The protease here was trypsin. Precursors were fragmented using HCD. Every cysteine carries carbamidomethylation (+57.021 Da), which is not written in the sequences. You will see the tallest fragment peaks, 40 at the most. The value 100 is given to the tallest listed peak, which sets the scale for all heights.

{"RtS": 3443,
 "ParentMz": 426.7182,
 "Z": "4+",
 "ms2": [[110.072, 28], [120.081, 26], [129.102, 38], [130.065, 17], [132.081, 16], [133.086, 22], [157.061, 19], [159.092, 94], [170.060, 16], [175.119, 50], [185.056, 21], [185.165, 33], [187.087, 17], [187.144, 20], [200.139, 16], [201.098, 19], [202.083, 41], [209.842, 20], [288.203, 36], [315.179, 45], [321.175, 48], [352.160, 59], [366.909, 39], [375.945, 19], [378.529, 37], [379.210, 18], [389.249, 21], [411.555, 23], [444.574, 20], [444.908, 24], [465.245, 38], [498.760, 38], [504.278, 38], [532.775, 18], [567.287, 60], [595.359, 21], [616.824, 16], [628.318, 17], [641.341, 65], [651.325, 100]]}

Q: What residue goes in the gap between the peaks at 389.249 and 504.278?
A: The spacing comes out at 115.029. That corresponds to aspartate (D), residue mass 115.027.

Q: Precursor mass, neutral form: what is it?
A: Result 1702.844 Da; calc: (m/z − 1.00728) × 4.

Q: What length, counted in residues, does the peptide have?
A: Peptide length = 14 residues.

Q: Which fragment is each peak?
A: 175.119 y1 +R, 288.203 y2 +L, 389.249 y3 +T, 504.278 y4 +D, 498.760 y8²⁺, 567.287 y9²⁺ +H, 378.529 y9³⁺, 616.824 y10²⁺ +V, 411.555 y10³⁺, 444.574 y11³⁺ +V, 110.072 imm(H), 159.092 imm(W), 444.908 y11³⁺ M+1

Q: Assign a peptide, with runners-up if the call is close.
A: EGWVVHYSNKDTLR (0.99)

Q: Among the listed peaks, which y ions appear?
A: y1, y2, y3, y4, y8, y9, y10 and y11.

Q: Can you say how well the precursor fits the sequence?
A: A theoretical m/z of 426.7180 puts the error at +0.6 ppm.

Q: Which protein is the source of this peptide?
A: Serine/threonine-protein kinase D2 (PRKD2, Q9BZL6), residues 401 to 414.